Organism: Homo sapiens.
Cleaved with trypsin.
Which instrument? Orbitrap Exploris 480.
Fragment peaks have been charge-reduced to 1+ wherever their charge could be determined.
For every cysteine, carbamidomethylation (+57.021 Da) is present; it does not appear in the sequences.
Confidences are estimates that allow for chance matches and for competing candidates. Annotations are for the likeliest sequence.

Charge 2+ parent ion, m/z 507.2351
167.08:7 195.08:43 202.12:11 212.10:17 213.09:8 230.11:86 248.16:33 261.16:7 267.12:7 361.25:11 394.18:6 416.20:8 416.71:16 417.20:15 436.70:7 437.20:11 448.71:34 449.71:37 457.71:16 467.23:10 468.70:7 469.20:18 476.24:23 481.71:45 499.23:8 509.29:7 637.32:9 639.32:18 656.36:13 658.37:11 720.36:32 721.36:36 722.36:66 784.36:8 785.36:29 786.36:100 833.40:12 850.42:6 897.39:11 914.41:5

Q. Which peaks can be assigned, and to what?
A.
- 248.16: y(2)
- 361.25: y(3)
- 637.32: y(5)
- 784.36: y(6)
- 230.11: b(2)
- 720.36: y(6)-CH4SO
- 212.10: b(2)-H2O
- 213.09: b(2)-NH3
- 202.12: a(2)

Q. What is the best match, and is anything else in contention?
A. TQM[Oxidation]EM[Oxidation]LTK - 0.99

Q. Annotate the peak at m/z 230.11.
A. Peak at m/z 230.11, assigned b(2): the first 2 residues (TQ), charge 1+.

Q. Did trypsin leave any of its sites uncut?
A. No missed cleavages.

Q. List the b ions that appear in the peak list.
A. b2.

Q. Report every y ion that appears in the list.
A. y2, y3, y5 and y6.